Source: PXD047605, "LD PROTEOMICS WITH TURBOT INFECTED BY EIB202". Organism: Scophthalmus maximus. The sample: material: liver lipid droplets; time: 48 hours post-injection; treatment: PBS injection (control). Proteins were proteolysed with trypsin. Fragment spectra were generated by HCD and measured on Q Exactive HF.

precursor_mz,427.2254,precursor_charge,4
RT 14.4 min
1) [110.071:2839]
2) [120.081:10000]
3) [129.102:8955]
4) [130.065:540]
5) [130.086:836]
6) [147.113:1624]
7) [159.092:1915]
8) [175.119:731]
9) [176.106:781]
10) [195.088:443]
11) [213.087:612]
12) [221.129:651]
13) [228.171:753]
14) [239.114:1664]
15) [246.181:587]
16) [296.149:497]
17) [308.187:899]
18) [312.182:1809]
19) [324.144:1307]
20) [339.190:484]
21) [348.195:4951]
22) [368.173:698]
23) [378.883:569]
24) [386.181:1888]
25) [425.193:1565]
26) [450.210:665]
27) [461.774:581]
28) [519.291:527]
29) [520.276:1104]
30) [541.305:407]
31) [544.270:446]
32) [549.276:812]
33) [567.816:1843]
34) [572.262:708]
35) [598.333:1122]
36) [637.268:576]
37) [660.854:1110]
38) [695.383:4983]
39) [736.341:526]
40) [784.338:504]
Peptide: FTHWPDVKPGSAHVK, 99%
Modifications: none
Calculated monoisotopic mass: 1704.8736 Da
Precursor mass error: -0.7 ppm
Precursor neutral mass: 1704.872 Da
Termini: one end was not made by the enzyme
What each peak is: 110.071 -> immonium H | 120.081 -> immonium F | 129.102 -> y1-H2O | 130.086 -> y1-NH3 | 147.113 -> y1 | 159.092 -> immonium W | 213.087 -> internal PD | 221.129 -> a2 | 228.171 -> y2-H2O | 239.114 -> internal TH | 246.181 -> y2 | 296.149 -> internal HW-CO | 308.187 -> y9^3+ | 324.144 -> internal HW | 339.190 -> y7-H2O^2+ | 348.195 -> y7^2+ | 368.173 -> b3-H2O | 378.883 -> y11^3+ | 386.181 -> b3 | 425.193 -> internal THW | 450.210 -> internal PGSAH | 461.774 -> y9^2+ | 519.291 -> y10^2+ | 520.276 -> y14^3+ | 541.305 -> y5 | 544.270 -> a4 | 549.276 -> internal PGSAHV | 567.816 -> y11^2+ | 572.262 -> b4 | 598.333 -> y6 | 660.854 -> y12^2+ | 695.383 -> y7 | 784.338 -> b6